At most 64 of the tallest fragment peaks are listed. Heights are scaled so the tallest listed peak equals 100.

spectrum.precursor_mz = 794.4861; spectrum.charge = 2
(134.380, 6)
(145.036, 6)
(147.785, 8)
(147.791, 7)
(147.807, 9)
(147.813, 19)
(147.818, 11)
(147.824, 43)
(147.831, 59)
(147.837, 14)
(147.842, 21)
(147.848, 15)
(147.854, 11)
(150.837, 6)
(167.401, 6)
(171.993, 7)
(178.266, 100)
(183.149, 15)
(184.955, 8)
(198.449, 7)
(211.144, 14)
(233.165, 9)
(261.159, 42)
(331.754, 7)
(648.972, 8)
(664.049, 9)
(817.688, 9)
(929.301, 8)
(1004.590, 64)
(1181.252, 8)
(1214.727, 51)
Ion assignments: y8 = 1004.590 | y10 +PL = 1214.727 | b2 +LF = 261.159 | a2 = 233.165
Candidates, best first: {"LFLPLPLPLFVYR": "high"}
Formula: C83H126N16O15 | Theoretical neutral mass: 1586.9589 Da | Measured neutral mass: 1586.958 Da | Residues whose order the peaks leave open: L1-F2, P4-L5, P6-R13

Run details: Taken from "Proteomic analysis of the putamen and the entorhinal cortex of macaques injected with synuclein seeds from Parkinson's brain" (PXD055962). The proteins were cleaved with trypsin. How were the spectra acquired? On Orbitrap Fusion Lumos, using HCD.